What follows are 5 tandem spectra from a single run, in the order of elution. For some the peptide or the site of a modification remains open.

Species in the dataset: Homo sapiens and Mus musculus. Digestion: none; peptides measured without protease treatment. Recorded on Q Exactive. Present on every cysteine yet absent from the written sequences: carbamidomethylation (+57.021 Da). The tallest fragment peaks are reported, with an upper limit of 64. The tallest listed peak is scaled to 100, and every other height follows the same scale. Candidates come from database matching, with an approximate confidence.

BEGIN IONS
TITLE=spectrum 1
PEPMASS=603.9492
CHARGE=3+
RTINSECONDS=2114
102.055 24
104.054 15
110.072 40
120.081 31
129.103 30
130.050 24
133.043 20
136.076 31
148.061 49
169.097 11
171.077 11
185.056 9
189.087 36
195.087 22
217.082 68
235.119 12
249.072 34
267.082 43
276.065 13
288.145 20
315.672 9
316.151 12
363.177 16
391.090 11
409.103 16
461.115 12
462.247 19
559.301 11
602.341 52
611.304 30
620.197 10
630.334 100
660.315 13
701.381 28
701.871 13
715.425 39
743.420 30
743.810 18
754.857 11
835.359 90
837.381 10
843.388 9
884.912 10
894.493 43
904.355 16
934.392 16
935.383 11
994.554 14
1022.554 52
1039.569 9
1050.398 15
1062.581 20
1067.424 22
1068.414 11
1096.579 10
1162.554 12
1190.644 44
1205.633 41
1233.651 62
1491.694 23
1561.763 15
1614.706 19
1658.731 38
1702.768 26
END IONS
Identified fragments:
* 249.072 = y2
* 409.103 = y3
* 620.197 = y5
* 904.355 = y7
* 1067.424 = y8
* 169.097 = b2
* 363.177 = b4
* 630.334 = b7
* 315.672 = b7 2+
* 743.420 = b8
* 1062.581 = b10
* 1190.644 = b11
* 701.381 = b13 2+
* 1561.763 = b14
* 391.090 = y3-H2O
* 1050.398 = y8-NH3
* 288.145 = b3-H2O
* 602.341 = a7
* 715.425 = a8
* 559.301 = int. PHGPGL
* 110.072 = imm(H)
* 133.043 = imm(C(cam))
* 136.076 = imm(Y)
* 701.871 = b13 2+ iso1
* 1068.414 = y8 iso1
Top candidate: APHGPGLIYRQPNCDD
Certainty: almost certain
Formula: C77H116N24O25S; Explained intensity: 39%; Source protein: Alpha-2-HS-glycoprotein (AHSG, P02765)

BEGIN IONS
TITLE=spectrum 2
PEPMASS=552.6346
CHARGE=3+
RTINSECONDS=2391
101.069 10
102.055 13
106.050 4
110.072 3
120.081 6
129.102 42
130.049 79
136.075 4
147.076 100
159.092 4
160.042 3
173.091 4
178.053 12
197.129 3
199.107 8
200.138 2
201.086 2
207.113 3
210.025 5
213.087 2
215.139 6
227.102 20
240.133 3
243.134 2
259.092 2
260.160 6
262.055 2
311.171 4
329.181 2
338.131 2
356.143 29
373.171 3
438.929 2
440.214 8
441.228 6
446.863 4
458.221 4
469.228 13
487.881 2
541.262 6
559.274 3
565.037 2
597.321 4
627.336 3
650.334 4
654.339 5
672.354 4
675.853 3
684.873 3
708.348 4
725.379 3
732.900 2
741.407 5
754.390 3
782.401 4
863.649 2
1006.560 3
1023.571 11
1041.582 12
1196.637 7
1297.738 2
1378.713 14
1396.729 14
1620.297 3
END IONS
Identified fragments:
* 147.076 = y1
* 260.160 = y2
* 201.086 = b2
* 329.181 = b3
* 458.221 = b4
* 559.274 = b5
* 672.354 = b6
* 1041.582 = b9
* 1396.729 = b12
* 130.049 = y1-NH3
* 243.134 = y2-NH3
* 311.171 = b3-H2O
* 440.214 = b4-H2O
* 541.262 = b5-H2O
* 654.339 = b6-H2O
* 782.401 = b7-H2O
* 1023.571 = b9-H2O
* 1378.713 = b12-H2O
* 102.055 = a1
* 173.091 = a2
* 197.129 = int. TL-H2O
* 199.107 = int. PE-CO
* 200.138 = int. AK
* 215.139 = int. TL
* 227.102 = int. PE
* 259.092 = int. EE
* 338.131 = int. PEE-H2O
* 356.143 = int. PEE
* 469.228 = int. LPEE
* 101.069 = imm(Q)
Top candidate: EAKETLQKLPEEIQ
Certainty: almost certain
Formula: C72H122N18O26; Explained intensity: 71%

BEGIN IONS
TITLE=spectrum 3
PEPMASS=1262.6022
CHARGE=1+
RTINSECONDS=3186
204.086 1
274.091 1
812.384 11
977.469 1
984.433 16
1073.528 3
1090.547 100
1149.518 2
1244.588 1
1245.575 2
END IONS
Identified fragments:
* 977.469 = y9
* 1090.547 = b10
* 1244.588 = prec-H2O
* 1245.575 = prec-NH3
Top candidate: DGLSLPYGWTPG
Certainty: about even

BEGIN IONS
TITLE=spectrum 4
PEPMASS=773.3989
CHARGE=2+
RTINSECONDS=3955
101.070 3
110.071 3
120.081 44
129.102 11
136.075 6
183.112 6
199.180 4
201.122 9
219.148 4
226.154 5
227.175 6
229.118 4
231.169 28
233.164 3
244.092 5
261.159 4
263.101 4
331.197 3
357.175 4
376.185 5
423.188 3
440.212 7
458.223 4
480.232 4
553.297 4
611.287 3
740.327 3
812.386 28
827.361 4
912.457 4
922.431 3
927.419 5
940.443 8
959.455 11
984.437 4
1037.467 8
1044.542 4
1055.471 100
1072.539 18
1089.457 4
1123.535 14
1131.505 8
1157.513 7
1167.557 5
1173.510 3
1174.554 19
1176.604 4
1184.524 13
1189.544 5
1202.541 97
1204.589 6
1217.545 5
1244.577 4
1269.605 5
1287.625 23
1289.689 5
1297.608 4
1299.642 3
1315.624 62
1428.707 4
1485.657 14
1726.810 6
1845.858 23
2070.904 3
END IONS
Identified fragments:
* 231.169 = y2
* 244.092 = b3
* 611.287 = b6
* 740.327 = b7
* 827.361 = b8
* 940.443 = b9
* 1055.471 = b10
* 1202.541 = b11
* 1315.624 = b12
* 1428.707 = b13
* 922.431 = b9-H2O
* 1037.467 = b10-H2O
* 1184.524 = b11-H2O
* 1297.608 = b12-H2O
* 101.070 = a2
* 912.457 = a9
* 1174.554 = a11
* 1287.625 = a12
* 183.112 = int. SL-H2O
* 199.180 = int. LL-CO
* 201.122 = int. SL
* 227.175 = int. LL
* 229.118 = int. LD
* 233.164 = int. FL-CO
* 261.159 = int. FL
* 263.101 = int. DF
* 376.185 = int. LDF
* 120.081 = imm(F)
Top candidate: AGDPNRESLDFLLV
Certainty: almost certain
Formula: C68H108N18O23; Explained intensity: 65%; Source protein: Islet amyloid polypeptide (Iapp, P12968)

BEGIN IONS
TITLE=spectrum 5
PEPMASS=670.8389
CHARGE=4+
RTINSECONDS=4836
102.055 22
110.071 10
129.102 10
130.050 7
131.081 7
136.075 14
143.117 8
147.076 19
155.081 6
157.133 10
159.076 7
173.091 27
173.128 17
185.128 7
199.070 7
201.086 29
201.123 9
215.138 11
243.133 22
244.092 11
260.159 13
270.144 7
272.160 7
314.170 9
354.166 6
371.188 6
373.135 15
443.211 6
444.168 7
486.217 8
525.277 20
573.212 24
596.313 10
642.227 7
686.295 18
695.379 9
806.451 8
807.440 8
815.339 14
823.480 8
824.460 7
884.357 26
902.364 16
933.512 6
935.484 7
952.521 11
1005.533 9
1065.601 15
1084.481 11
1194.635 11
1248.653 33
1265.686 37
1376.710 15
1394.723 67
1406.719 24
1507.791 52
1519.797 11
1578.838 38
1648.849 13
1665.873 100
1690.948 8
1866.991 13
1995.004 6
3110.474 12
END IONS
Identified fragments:
* 147.076 = y1
* 260.159 = y2
* 525.277 = y4
* 596.313 = y5
* 695.379 = y6
* 823.480 = y7
* 952.521 = y8
* 1065.601 = y9
* 1194.635 = y10
* 1265.686 = y11
* 1394.723 = y12
* 1507.791 = y13
* 1578.838 = y14
* 1665.873 = y15
* 1995.004 = y18
* 201.086 = b2
* 444.168 = b4
* 573.212 = b5
* 686.295 = b6
* 815.339 = b7
* 902.364 = b8
* 130.050 = y1-NH3
* 243.133 = y2-NH3
* 371.188 = y3-NH3
* 806.451 = y7-NH3
* 935.484 = y8-NH3
* 1248.653 = y11-NH3
* 1376.710 = y12-H2O
* 1648.849 = y15-NH3
* 884.357 = b8-H2O
* 1084.481 = b10-H2O
* 173.091 = a2
* 131.081 = int. SA-CO
* 157.133 = int. AI-CO
* 159.076 = int. SA
* 173.128 = int. SL-CO
* 185.128 = int. AI
* 201.123 = int. SL
* 244.092 = int. DQ
* 272.160 = int. LSA
* 314.170 = int. AIE
* 373.135 = int. EDQ
* 443.211 = int. IEAE
* 486.217 = int. DQEL
* 102.055 = imm(E)
* 110.071 = imm(H)
Top candidate: AEDQELESLSAIEAELEKVAHQLQ
Certainty: almost certain
Formula: C114H186N30O44; Explained intensity: 83%; Source protein: Chromogranin-A (Chga, P26339)